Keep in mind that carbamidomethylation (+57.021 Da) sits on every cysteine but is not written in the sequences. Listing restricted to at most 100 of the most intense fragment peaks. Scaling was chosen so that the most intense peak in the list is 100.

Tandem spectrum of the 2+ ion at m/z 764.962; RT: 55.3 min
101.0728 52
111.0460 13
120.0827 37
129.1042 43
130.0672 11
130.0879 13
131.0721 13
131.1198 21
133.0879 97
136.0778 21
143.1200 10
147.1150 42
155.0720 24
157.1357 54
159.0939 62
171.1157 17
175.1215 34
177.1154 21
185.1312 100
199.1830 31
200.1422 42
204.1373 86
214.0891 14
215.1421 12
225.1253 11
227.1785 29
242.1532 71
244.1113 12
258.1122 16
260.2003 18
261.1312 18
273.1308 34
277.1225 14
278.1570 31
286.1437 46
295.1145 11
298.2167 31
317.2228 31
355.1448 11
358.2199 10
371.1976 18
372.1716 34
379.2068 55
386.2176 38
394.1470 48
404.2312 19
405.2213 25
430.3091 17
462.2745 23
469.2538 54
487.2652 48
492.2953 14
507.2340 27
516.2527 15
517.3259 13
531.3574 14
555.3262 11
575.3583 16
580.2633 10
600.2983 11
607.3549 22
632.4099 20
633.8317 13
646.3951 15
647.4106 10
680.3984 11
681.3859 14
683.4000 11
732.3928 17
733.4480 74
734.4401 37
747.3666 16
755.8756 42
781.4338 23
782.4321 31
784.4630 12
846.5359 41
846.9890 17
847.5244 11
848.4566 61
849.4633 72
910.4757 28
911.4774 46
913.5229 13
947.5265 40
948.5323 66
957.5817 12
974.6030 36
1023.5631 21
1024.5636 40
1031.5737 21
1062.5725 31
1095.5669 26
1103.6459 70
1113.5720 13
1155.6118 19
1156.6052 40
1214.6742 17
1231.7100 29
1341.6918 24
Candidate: ALLQEQLTTTLIGK
Chance of being right: 99%
Molecular formula: C68H121N17O22
Backbone bonds with an ion: 11 of 13
Protein: Bifunctional ligase/repressor BirA (birA, A0A7Z8CZF4)
Neutral mass: 1527.909 Da
Residues whose order the peaks leave open: A1-L2, L7-T8
Peak identities:
185.1312 → b2
204.1373 → y2
1103.6459 → y10
157.1357 → a2
101.0728 → imm(Q)
129.1042 → y1-H2O
147.1150 → y1
846.5359 → y8
974.6030 → y9
317.2228 → y3
298.2167 → b3
1231.7100 → y11
607.3549 → y11-H2O^2+
632.4099 → y6
371.1976 → internal LQE
1214.6742 → y11-NH3
430.3091 → y4
531.3574 → y5
130.0879 → y1-NH3
957.5817 → y9-NH3
555.3262 → b5
Probable second peptide in the scan: LGDFM(+15.99)VDSALSSLR, 2+, precursor 763.89. Ions: b2 171.1157, y1 175.1215, b3 286.1437, y4 462.2745, y5 575.3583, y6 646.3951, y8 848.4566, y9 947.5265

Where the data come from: Sample conditions: material: bacterial cells; medium: meat simulation medium; time: exponential growth phase. The proteins were cleaved with trypsin. Instrument and fragmentation method: Q Exactive HF-X, HCD.